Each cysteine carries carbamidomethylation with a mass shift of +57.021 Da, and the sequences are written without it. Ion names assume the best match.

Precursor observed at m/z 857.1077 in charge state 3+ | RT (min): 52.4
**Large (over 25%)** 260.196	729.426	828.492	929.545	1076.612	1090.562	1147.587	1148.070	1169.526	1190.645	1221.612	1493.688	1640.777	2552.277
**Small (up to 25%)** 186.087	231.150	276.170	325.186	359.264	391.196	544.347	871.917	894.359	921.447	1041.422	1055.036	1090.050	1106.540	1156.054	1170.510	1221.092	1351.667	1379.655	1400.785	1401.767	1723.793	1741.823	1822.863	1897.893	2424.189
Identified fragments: 729.426 y7, 828.492 y8, 929.545 y9, 1169.526 b10, 1190.645 y11, 1640.777 b14, 1493.688 b13, 260.196 y2, 1147.587 y21(2+), 1076.612 y10, 1379.655 b12, 544.347 y5, 1741.823 b15, 1221.092 y22(2+), 391.196 b3, 1723.793 b15-H2O, 2424.189 y22-NH3, 1090.050 y20(2+), 1822.863 b16-H2O, 1351.667 a12, 186.087 internal-GQ, 1897.893 b17, 325.186 internal-PLN, 276.170 b2, 1400.785 y13, 359.264 y3
Putative peptide: KFDASYDRGEPLNFTVGQGQVIK (prob. 99%)
Modifications: none
Molecular formula: C115H177N31O36
Mass error: +1.6 ppm
Share of listed intensity explained: 64%
Bonds covered: 13 of 22
Source protein: peptidylprolyl isomerase (SMACR_04446, A0A8S8ZUN0)
Residues the ladder does not order: A4-E10, P11-L12, G19-Q20, I22-K23

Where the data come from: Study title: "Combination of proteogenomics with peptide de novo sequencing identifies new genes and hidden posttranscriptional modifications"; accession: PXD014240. Organism(s): Sordaria macrospora. Recorded for this sample: strain: R19027 (wild type); genotype: wild type; genome: PRJNA391581; material: mycelium; time: 7 days; medium: BMM liquid medium; method: trypsin digestion, pH 8. Protease: trypsin.